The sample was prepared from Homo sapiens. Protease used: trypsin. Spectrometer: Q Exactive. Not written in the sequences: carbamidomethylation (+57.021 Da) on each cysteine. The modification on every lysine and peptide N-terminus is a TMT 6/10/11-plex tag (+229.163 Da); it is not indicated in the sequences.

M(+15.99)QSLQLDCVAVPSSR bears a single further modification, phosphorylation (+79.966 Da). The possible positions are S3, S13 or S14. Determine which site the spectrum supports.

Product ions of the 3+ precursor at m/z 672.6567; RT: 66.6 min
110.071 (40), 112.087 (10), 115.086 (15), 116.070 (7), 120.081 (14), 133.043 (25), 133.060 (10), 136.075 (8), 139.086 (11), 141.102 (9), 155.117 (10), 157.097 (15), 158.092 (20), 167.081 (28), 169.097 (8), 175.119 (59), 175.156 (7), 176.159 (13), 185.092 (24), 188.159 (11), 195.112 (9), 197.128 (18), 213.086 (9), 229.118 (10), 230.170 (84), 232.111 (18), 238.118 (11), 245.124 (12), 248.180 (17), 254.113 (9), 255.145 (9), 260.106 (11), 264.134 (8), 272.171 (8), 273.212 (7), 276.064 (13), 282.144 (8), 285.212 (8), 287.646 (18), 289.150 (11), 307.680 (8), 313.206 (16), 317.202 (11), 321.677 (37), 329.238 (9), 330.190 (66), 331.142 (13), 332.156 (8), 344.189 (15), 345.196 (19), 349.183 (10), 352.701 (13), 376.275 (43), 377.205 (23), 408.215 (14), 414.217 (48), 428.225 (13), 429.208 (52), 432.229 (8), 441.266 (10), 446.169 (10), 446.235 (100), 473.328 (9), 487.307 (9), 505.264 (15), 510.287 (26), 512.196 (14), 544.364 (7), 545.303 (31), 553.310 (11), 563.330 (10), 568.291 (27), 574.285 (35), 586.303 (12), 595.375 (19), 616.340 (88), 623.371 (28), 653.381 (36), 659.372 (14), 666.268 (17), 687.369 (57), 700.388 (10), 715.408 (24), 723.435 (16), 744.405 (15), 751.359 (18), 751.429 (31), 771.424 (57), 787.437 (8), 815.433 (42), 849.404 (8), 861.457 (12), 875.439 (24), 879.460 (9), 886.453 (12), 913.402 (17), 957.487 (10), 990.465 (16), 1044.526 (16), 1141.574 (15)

S3 bears the modification, and the peptide is M(+15.99)QS(+79.97)LQLDCVAVPSSR. Agreement with y4 at 446.235, y5 at 545.303 and y6 at 616.340 is found for S3 but not for S13. Ion(s) y4 at 446.235, y5 at 545.303 and y6 at 616.340: match for S3, no match for S14.

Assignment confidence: 99%
Fragment ions: immonium R-NH3 at 112.09, immonium C(cam) at 133.04, y1-NH3 at 158.09, y1 at 175.12, tag ion at 230.17, y2-NH3 at 245.12, internal-CVA at 331.14, y3-NH3 at 332.16, y3 at 349.18, b1 at 377.21, y4-H2O at 428.23, y4-NH3 at 429.21, b2-CH4SO at 441.27, internal-DCVA at 446.17, y4 at 446.24, b2 at 505.26, y5 at 545.30, b3-H3PO4 at 574.29, y6 at 616.34, b4-H3PO4 at 687.37, y7 at 715.41, b5-H3PO4 at 815.43, b5-CH4SO at 849.40, y8 at 875.44, b5 at 913.40, y9 at 990.47